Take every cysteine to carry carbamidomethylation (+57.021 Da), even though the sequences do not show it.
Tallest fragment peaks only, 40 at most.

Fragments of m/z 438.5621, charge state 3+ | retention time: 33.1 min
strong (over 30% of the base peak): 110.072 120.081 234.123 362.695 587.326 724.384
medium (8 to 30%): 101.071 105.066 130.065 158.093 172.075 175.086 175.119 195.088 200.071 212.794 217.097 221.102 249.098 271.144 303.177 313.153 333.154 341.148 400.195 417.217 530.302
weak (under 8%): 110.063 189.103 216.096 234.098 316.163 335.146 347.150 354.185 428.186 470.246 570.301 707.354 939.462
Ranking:
* NFLSQHGINGAR - 0.99
Mods: none | Formula: C56H88N20O17 | Calculated monoisotopic mass: 1312.6636 Da | Bonds covered: 7 of 11 | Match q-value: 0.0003 | Order taken from the database: N1-L3, S4-Q5, G10-A11
Peak identities: imm. Q at 101.071; imm. H at 110.072; imm. F at 120.081; y1-NH3 at 158.093; y1 at 175.119; int(HG) at 195.088; int(SQ) at 216.096; a2 at 234.123; y3 at 303.177; y7-NH3^2 at 354.185; y7^2 at 362.695; y4-NH3 at 400.195; y4 at 417.217; y9^2 at 470.246; y5 at 530.302; y6-NH3 at 570.301; y6 at 587.326; y7-NH3 at 707.354; y7 at 724.384

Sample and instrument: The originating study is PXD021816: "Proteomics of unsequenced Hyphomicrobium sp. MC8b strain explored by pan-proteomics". Biological source: Hyphomicrobium sp. MC8b. Recorded for this sample: strain: MC8b; material: cells; medium: mineral minimal medium; time: exponential phase; genome: PRJEB40967. The digesting enzyme was trypsin. Recorded on Q Exactive HF.